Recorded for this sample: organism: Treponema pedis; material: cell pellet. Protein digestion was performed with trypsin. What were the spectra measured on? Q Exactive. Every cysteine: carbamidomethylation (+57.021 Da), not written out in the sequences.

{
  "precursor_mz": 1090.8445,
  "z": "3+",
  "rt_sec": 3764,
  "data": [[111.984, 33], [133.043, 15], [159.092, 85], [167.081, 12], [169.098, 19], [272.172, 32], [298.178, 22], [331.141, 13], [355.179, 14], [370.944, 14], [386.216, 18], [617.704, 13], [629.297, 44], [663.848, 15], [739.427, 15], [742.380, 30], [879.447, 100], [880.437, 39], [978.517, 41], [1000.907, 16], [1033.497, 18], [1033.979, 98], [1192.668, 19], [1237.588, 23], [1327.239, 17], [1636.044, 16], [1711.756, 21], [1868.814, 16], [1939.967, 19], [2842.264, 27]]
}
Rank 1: IPSLCYNEDLPAWGSCGLCVVHLENNPR
Confidence: 0.90
Could also be: none
Molecular formula: C141H216N40O44S3
Calculated mass: 3269.5056 Da
Precursor error: +1.8 ppm
Backbone bonds with an ion: 8 of 27
Protein: Hydrogenase, Fe-only (TPE_0919, S5ZTE2)
Observed mass: 3269.512 Da
Fragment matches:
| m/z | ion |
|---|---|
| 272.17 | y2 +PR |
| 386.22 | y3 +N |
| 629.30 | y5 +EN |
| 742.38 | y6 +L |
| 879.45 | y7 +H |
| 978.52 | y8 +V |
| 1033.50 | y18(2+) |
| 298.18 | b3 +IPS |
| 2842.26 | y24-18 |
| 169.10 | int. PA |
| 331.14 | int. WGS |
| 355.18 | int. PAW |
| 133.04 | imm. C(cam) |
| 159.09 | imm. W |